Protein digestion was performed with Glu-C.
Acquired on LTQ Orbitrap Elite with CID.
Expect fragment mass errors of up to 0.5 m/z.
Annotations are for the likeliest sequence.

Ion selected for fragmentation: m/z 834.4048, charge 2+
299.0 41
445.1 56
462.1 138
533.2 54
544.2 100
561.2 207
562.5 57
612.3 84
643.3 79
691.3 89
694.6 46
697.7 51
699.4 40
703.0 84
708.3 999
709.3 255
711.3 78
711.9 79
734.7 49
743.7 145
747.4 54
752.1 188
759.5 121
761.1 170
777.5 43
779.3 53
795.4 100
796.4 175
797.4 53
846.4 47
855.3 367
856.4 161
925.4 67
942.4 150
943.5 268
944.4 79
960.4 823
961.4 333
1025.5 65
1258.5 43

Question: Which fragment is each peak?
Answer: y6 at 708.3 | y7 +F at 855.3 | y9 +GL at 1025.5 | y14++ at 777.5 | b6 at 643.3 | b9 +GLF at 960.4 | b12 +PSN at 1258.5 | b13++ +Y at 711.3 | b14++ +V at 761.1 | y6-NH3 at 691.3 | b8-H2O at 795.4 | b8-NH3 at 796.4 | b9-H2O at 942.4 | b9-NH3 at 943.5 | y6 isotope at 709.3 | b8-NH3 isotope at 797.4 | y7 isotope at 856.4 | b9-NH3 isotope at 944.4 | b9 isotope at 961.4

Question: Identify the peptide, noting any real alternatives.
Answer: NSKGQQGLFPSNYVE
ID confidence: confident, 99%

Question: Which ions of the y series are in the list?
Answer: y6, y7, y9 and y14.

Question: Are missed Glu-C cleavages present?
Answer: Missed cleavages: none.

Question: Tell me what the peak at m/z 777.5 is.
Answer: The m/z 777.5 peak is y14++, meaning the last 14 residues (SKGQQGLFPSNYVE), charge 2+.